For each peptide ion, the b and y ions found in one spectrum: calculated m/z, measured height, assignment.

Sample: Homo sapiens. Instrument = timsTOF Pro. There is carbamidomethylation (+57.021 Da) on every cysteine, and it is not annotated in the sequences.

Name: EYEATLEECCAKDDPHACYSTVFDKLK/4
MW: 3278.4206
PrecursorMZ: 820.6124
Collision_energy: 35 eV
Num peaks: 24
260.197 9 y2
293.113 39 b2
388.292 32 y3
422.156 36 b3
493.193 39 b4
594.241 21 b5
650.387 20 y5
666.337 50 y11^2
707.325 27 b6
734.866 64 y12^2
783.393 100 y13^2
800.319 24 b13^2
840.906 34 y14^2
850.503 30 y7
898.420 50 y15^2
937.535 17 y8
997.986 50 y17^2
1078.001 52 y18^2
1090.422 17 b18^2
1100.599 50 y9
1222.538 39 y20^2
1260.629 9 y10
1287.059 81 y21^2
1331.666 29 y11

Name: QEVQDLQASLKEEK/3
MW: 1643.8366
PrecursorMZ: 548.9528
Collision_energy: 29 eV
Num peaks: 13
357.177 95 b3
402.727 100 y7^2
485.235 59 b4
523.298 81 y9^2
533.293 14 y4
580.812 64 y10^2
644.841 59 y11^2
733.409 58 y6
804.446 47 y7
932.505 39 y8
999.474 84 b9
1045.589 91 y9
1160.616 30 y10

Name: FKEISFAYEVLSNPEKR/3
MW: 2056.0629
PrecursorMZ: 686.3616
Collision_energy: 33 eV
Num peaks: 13
276.171 38 b2
405.213 80 b3
518.297 68 b4
529.309 97 y4
664.350 33 b11^2
730.384 55 y6
752.398 42 b6
770.394 97 y13^2
843.468 55 y7
891.457 78 y15^2
986.498 55 b8
1071.579 100 y9
1115.541 15 b9

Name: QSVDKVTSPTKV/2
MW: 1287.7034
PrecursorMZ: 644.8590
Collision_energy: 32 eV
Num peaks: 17
246.181 58 y2
315.166 44 b3
347.229 81 y3
430.193 45 b4
444.282 100 y4
531.314 76 y5
558.288 26 b5
632.361 92 y6
657.357 12 b6
731.430 87 y7
758.404 42 b7
845.436 58 b8
859.525 55 y8
974.552 44 y9
1043.537 53 b10
1073.620 40 y10
1160.652 41 y11

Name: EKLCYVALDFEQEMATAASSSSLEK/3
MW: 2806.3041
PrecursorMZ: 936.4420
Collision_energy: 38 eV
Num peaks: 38
258.145 59 b2
371.229 62 b3
432.718 60 b7^2
476.271 65 y4
490.748 58 y10^2
563.304 26 y5
650.336 71 y6
684.829 47 b11^2
694.323 45 b5
720.338 48 y14^2
737.368 88 y7
748.858 48 b12^2
784.859 100 y15^2
793.391 38 b6
808.405 45 y8
813.379 48 b13^2
864.428 54 b7
878.900 40 b14^2
879.442 40 y9
914.418 85 b15^2
915.907 58 y17^2
964.942 36 b16^2
977.512 27 b8
980.490 84 y10
1000.461 40 b17^2
1035.979 60 b18^2
1051.527 53 y11
1079.495 65 b19^2
1092.539 13 b9
1166.527 28 b21^2
1182.567 82 y12
1239.608 61 b10
1266.585 27 b23^2
1311.610 48 y13
1368.650 49 b11
1496.709 28 b12
1568.711 40 y15
1625.752 21 b13

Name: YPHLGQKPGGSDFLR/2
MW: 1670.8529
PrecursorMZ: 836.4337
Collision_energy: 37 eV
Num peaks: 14
398.182 61 b3
435.271 39 y3
511.266 100 b4
694.352 65 y6
696.346 94 b6
824.441 65 b7
848.426 39 y8
976.521 20 y9
1035.537 57 b10
1104.580 17 y10
1161.601 43 y11
1237.596 81 b12
1274.685 44 y12
1497.749 17 b14

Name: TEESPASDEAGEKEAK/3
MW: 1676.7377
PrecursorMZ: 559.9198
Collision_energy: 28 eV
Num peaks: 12
347.193 73 y3
360.140 30 b3
475.287 51 y4
604.330 44 y5
616.294 81 y12^2
659.810 86 y13^2
661.352 29 y6
724.331 53 y14^2
732.389 13 y7
976.458 100 y9
1134.527 40 y11
1231.580 30 y12

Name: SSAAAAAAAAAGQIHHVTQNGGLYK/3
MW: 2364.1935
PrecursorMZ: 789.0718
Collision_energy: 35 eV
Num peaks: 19
246.108 13 b3
317.146 72 b4
388.183 40 b5
459.220 90 b6
530.257 97 b7
537.303 71 y5
601.294 56 b8
672.331 57 b9
743.368 29 b10
743.381 66 b17^2
847.442 62 y16^2
880.452 53 y8
882.961 46 y17^2
918.479 53 y18^2
953.998 43 y19^2
989.516 100 y20^2
1025.035 71 y21^2
1060.553 76 y22^2
1586.803 13 b18

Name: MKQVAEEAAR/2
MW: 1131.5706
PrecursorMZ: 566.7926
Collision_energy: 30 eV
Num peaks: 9
260.143 34 b2
388.201 59 b3
446.236 12 y4
487.270 83 b4
575.278 68 y5
646.315 79 y6
745.384 100 y7
873.442 79 y8
958.466 29 b9

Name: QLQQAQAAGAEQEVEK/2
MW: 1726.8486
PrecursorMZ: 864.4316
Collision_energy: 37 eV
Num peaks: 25
370.208 64 b3
375.224 69 y3
498.267 29 b4
504.266 98 y4
569.304 11 b5
632.325 29 y5
697.363 31 b6
761.368 45 y6
768.400 37 b7
832.405 82 y7
839.437 12 b8
889.426 49 y8
896.458 54 b9
960.463 100 y9
967.496 13 b10
1031.500 74 y10
1096.538 26 b11
1159.559 88 y11
1224.597 24 b12
1230.596 90 y12
1353.639 37 b13
1358.655 56 y13
1452.708 65 b14
1486.713 12 y14
1599.797 46 y15

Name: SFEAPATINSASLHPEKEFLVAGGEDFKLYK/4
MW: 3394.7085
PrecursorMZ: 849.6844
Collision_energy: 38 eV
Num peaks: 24
235.108 97 b2
364.150 70 b3
423.260 100 y3
435.187 58 b4
532.240 65 b5
551.355 12 y4
564.290 13 y10^2
613.824 30 y11^2
698.424 42 y5
813.451 23 y6
872.469 73 y15^2
942.493 62 y7
985.517 62 y17^2
999.515 35 y8
1056.536 38 y9
1110.589 10 y19^2
1127.573 49 y10
1189.623 60 y21^2
1226.642 62 y11
1227.619 38 b24^2
1233.139 70 y22^2
1290.161 29 y23^2
1339.726 21 y12
1397.227 67 y25^2

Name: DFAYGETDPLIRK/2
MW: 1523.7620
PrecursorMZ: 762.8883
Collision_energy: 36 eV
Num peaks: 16
263.103 79 b2
303.214 67 y2
334.140 100 b3
416.298 59 y3
497.203 38 b4
554.225 29 b5
626.435 68 y5
683.267 85 b6
741.462 83 y6
842.509 79 y7
899.342 59 b8
971.552 17 y8
1028.573 76 y9
1191.637 64 y10
1262.674 15 y11
1378.664 65 b12